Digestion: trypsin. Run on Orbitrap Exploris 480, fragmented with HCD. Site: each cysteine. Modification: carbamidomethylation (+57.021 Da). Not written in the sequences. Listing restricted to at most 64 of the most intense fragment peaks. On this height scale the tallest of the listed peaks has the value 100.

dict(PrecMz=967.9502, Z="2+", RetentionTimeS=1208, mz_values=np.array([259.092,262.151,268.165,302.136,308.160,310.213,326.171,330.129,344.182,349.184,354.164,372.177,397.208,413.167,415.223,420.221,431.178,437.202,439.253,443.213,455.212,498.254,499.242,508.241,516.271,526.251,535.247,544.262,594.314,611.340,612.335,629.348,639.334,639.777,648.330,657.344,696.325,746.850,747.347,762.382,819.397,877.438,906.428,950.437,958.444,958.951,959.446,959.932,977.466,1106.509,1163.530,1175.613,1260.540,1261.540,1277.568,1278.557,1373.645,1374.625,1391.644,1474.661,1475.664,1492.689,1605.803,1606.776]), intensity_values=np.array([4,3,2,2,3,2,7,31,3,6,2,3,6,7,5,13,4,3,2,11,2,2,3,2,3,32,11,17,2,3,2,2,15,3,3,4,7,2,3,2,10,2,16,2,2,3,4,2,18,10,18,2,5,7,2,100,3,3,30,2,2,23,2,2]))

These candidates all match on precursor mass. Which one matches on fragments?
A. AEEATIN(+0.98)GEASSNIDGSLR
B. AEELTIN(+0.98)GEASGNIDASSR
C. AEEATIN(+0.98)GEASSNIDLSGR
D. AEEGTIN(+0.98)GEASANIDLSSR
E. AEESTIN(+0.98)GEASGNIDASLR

Select B (AEELTIN(+0.98)GEASGNIDASSR). Number of matched b and y ions: 2 for A, 22 for B, 2 for C, 4 for D and 4 for E.

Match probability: 99%
Peaks accounted for: internal-EE at 259.092, y2 at 262.151, a3 at 302.136, internal-ELT-H2O at 326.171, b3 at 330.129, internal-ELT at 344.182, y3 at 349.184, internal-EEL-H2O at 354.164, internal-EEL at 372.177, a4 at 415.223, y4 at 420.221, b4 at 443.213, b5-H2O at 526.251, y5 at 535.247, b5 at 544.262, a6 at 629.348, b6-H2O at 639.334, y13 2+ at 639.777, y6 at 648.330, b6 at 657.344, y14 2+ at 696.325, y15 2+ at 746.850, y15 2+ isotope at 747.347, y7 at 762.382, y8 at 819.397, y9 at 906.428, b9 at 958.444, parent-H2O 2+ at 958.951, parent-NH3 2+ at 959.446, y10 at 977.466, y11 at 1106.509, y12 at 1163.530, y13-H2O at 1260.540, y13-NH3 at 1261.540, y13 at 1278.557, y14-NH3 at 1374.625, y14 at 1391.644, y15-NH3 at 1475.664, y15 at 1492.689